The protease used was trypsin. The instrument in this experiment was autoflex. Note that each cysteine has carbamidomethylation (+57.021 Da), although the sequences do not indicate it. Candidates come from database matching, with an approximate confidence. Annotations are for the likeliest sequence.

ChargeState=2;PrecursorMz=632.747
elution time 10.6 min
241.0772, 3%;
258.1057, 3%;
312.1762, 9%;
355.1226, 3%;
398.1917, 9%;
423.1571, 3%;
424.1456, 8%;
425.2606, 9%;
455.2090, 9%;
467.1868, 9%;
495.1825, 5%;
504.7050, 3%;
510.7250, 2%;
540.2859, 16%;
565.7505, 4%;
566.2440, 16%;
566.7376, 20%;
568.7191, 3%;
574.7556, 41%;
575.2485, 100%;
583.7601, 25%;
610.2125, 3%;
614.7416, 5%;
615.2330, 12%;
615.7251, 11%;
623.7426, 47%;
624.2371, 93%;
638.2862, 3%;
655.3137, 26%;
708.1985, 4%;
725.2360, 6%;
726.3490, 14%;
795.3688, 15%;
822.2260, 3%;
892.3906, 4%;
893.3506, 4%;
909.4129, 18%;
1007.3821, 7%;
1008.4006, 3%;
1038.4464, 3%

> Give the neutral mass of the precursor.
With 1.00728 as the proton mass, (m/z − 1.00728) × 2 = 1263.479 Da.

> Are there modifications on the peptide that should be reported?
Reportable modification: yes; phosphorylation on S4.

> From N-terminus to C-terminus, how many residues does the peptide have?
10 residues.

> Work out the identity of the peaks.
b2-NH3 241.0772, b2 258.1057, y2 312.1762, b3-NH3 355.1226, y7-H3PO4^2+ 398.1917, y3 425.2606, y8-H3PO4^2+ 455.2090, y4 540.2859, y9^2+ 568.7191, prec-H3PO4^2+ 583.7601, prec-H2O^2+ 623.7426, prec-NH3^2+ 624.2371, y5-NH3 638.2862, y5 655.3137, y6 726.3490, y7-H3PO4 795.3688, b7-H2O 822.2260, y7 893.3506, y8-H3PO4 909.4129, y8 1007.3821, y9-H3PO4 1038.4464

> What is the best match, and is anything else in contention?
1. QENS[Phospho]ADDLHR: firm

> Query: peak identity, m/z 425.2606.
The peak at m/z 425.2606 is y3: the last 3 residues (LHR), charge 1+.